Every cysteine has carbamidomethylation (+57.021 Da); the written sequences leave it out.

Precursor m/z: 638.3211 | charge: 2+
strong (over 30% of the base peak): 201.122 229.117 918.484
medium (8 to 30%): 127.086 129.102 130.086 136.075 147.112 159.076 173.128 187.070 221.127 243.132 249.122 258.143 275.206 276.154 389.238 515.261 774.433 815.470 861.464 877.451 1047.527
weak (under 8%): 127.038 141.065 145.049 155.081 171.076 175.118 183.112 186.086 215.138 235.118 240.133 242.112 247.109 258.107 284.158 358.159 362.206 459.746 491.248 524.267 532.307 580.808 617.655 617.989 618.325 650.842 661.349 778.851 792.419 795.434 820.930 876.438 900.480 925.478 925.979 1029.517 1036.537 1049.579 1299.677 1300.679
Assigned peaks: 147.112: y1; 275.206: y2; 532.307: y4; 661.349: y5; 774.433: y6; 861.464: y7; 918.484: y8; 459.746: y8^2; 1047.527: y9; 524.267: y9^2; 580.808: y10^2; 229.117: b2; 358.159: b3; 129.102: y1-H2O; 130.086: y1-NH3; 900.480: y8-H2O; 1029.517: y9-H2O; 515.261: y9-H2O^2; 201.122: a2; 159.076: int. EG-CO; 187.070: int. EG; 215.138: int. LE-CO; 240.133: int. EK-H2O; 243.132: int. LE; 258.107: int. EQ; 258.143: int. EK
Putative IDs:
#1 DLEGSLEQEKK (near certain)
Modified residues: none
Formula: C53H90N14O22
Monoisotopic mass: 1274.6354 Da
Mass error: -6.1 ppm
Explained intensity: 61%
Order taken from the database: Q8-E9

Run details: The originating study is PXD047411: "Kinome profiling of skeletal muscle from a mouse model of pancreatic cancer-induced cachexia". The sample was prepared from Mus musculus. Sample details: strain: C57BL/6J; material: quadriceps muscle; extract: multiplexed kinase inhibitor bead enrichment. The peptides result from digestion with trypsin. Fragment spectra were generated by HCD and measured on Q Exactive HF.